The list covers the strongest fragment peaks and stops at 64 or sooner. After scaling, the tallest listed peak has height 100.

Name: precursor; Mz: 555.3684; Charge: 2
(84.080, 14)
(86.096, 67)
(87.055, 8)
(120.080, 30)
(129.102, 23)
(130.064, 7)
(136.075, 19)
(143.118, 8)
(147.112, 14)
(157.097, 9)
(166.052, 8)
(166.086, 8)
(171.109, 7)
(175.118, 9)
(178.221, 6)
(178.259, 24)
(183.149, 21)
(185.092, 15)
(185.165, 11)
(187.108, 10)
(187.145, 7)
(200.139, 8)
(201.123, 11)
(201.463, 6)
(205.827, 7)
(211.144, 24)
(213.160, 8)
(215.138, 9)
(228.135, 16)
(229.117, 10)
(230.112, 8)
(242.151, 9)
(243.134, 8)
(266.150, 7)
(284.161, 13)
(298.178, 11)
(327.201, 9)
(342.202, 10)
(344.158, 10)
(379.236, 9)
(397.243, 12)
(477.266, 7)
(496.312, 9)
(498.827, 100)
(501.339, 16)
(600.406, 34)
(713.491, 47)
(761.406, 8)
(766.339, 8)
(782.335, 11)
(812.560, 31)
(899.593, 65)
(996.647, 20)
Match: LPSVLVLQLK (99%)
Modified residues: none
Monoisotopic mass: 1108.7220 Da
Error: +0.2 ppm
Bond coverage: 7 of 9
Neutral mass: 1108.722 Da
Order not shown by the fragments: L7-L9
Interpreted peaks:
498.827	y9 2+
86.096	imm. L/I
899.593	y8
713.491	y6
600.406	y5
812.560	y7
211.144	b2
129.102	y1-H2O
183.149	a2
996.647	y9
501.339	y4
185.092	PS internal
84.080	imm. K-NH3
147.112	y1
284.161	PSV internal
397.243	b4
185.165	VL-CO internal
298.178	b3
187.108	SV internal
242.151	LQ internal
496.312	PSVLV internal
157.097	PS-CO internal
379.236	b4-H2O
213.160	VL internal
266.150	PSV-H2O internal

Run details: Experimental condition: organism: Saccharomyces cerevisiae. The digest was prepared with trypsin. The data were collected using HCD fragmentation.